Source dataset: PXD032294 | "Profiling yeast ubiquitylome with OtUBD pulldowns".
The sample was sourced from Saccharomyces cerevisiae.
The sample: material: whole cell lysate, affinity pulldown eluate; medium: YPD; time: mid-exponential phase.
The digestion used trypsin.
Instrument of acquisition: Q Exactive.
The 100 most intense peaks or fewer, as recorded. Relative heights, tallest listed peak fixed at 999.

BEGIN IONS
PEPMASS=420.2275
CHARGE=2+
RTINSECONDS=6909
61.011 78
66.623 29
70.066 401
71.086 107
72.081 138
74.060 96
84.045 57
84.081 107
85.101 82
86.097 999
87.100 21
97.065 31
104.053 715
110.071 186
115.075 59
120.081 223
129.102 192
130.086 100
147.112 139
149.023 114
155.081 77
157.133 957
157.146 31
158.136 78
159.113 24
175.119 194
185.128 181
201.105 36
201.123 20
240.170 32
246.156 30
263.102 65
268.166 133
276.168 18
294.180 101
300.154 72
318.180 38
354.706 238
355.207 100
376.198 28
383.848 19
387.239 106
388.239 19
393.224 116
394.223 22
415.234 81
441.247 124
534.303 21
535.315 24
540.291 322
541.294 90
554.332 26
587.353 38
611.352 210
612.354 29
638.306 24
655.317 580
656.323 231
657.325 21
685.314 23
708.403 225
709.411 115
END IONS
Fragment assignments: 147.112: y1; 294.180: y2; 441.247: y3; 554.332: y4; 611.352: y5; 708.403: y6; 354.706: y6++; 129.102: y1-H2O; 130.086: y1-NH3; 276.168: y2-H2O; 201.105: a2; 155.081: internal PG; 268.166: internal PGI; 318.180: internal GIF; 415.234: internal PGIF; 70.066: immonium P; 84.081: immonium K-NH3; 86.097: immonium L/I; 104.053: immonium M; 120.081: immonium F; 87.100: immonium L/I isotope; 355.207: y6++ isotope; 612.354: y5 isotope; 709.411: y6 isotope
Candidates, best first:
1. MPGIFFK - 99%
Mods: none
Precursor mass error: -0.8 ppm
Bond coverage: 6 of 6
Protein match: ER-derived vesicles protein ERV41 (ERV41, Q04651)
Species: Saccharomyces cerevisiae
Residues whose order the peaks leave open: none